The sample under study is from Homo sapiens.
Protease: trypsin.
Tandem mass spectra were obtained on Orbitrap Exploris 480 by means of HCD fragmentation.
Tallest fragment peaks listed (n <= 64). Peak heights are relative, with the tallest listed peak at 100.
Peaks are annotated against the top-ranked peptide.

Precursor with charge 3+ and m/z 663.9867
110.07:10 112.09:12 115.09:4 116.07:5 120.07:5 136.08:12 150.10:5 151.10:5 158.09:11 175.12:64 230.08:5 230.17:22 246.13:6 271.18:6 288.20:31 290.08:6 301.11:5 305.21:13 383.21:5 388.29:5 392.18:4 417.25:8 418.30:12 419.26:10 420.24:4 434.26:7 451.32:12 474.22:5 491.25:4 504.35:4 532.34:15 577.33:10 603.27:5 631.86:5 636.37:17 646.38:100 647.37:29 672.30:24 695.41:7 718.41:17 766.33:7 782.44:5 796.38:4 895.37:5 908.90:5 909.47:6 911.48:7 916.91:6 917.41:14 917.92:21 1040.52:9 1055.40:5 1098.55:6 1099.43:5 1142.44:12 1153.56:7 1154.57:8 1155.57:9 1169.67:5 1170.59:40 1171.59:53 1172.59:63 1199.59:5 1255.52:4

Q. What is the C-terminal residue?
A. Arginine, written R.

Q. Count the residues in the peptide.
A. 13 residues in total.

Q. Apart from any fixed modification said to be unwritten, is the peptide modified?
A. Yes, it bears a TMTpro tag on the N-terminus, carbamidomethylation on C7 and carbamidomethylation on C11.

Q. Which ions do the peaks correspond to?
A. 175.12 -> y1 +R, 491.25 -> y3 +C[+57.0215]R, 246.13 -> y3²⁺, 392.18 -> y5²⁺ +YE, 672.30 -> y10²⁺, 418.30 -> b1 +[+304.2071]-I, 532.34 -> b2 +N, 647.37 -> b3 +D, 718.41 -> b4 +A, 158.09 -> y1-NH3, 474.22 -> y3-NH3, 603.27 -> y4-NH3, 766.33 -> y5-NH3, 895.37 -> y6-NH3, 1055.40 -> y7-NH3, 1142.44 -> y8-NH3, 1255.52 -> y9-NH3, 504.35 -> a2, 301.11 -> int. NDA, 112.09 -> imm(R-NH3), 136.08 -> imm(Y), 305.21 -> whole tag

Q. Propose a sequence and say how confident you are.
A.
  [+304.2071]-INDALSC[+57.0215]EYEC[+57.0215]RR: 99%
Looks chimeric with: [+304.2071]-NIYSEELR, charge 2, m/z 664.36; its peaks: 288.20 -> y2, 417.25 -> y3, 695.41 -> b3, 782.44 -> b4, 796.38 -> y6, 909.47 -> y7, 911.48 -> b5, 1040.52 -> b6